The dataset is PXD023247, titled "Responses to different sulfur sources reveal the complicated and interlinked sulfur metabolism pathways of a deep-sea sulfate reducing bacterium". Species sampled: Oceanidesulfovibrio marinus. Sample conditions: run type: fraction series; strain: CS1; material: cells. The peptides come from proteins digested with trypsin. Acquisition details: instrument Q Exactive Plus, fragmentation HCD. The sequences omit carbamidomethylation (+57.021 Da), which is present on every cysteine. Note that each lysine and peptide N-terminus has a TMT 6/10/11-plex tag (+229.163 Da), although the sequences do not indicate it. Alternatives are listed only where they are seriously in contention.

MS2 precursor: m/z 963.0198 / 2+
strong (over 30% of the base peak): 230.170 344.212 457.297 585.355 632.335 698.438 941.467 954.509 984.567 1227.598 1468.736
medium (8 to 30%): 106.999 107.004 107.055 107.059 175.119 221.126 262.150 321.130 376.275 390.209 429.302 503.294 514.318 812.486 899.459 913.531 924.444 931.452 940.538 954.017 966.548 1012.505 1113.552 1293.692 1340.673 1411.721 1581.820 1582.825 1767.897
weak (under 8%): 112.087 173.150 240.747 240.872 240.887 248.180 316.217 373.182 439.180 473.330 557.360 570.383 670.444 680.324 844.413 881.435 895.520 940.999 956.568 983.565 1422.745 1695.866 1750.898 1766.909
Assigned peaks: 175.119 is y1 +R; 262.150 is y2 +S; 390.209 is y3 +Q; 503.294 is y4 +I; 632.335 is y5 +E; 844.413 is y7 +PD; 941.467 is y8 +P; 1012.505 is y9 +A; 1113.552 is y10 +T; 1227.598 is y11 +N; 1340.673 is y12 +I; 1411.721 is y13 +A; 1468.736 is y14 +G; 1581.820 is y15 +I; 344.212 is b1 +N; 457.297 is b2 +I; 514.318 is b3 +G; 585.355 is b4 +A; 698.438 is b5 +I; 812.486 is b6 +N; 913.531 is b7 +T; 984.567 is b8 +A; 1293.692 is b11 +PPD; 1422.745 is b12 +E; 373.182 is y3-NH3; 924.444 is y8-NH3; 895.520 is b7-H2O; 966.548 is b8-H2O; 316.217 is a1; 429.302 is a2; 557.360 is a4; 670.444 is a5; 956.568 is a8; 954.017 is precursor-H2O^2; 954.509 is precursor-NH3^2; 439.180 is int(PPDE); 680.324 is int(PPDEIQ); 112.087 is immonium R-NH3; 230.170 is whole tag; 1582.825 is y15 iso1
Suggested sequence: NIGAINTAPPDEIQSR (0.99)
Modified residues: only the fixed ones
Explained intensity: 80%
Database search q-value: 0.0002
Source protein: histidine kinase (E8L03_08735, A0ABX6NHC4)
Position in protein: 197-212
Organism: Oceanidesulfovibrio marinus
Measured neutral mass: 1924.025 Da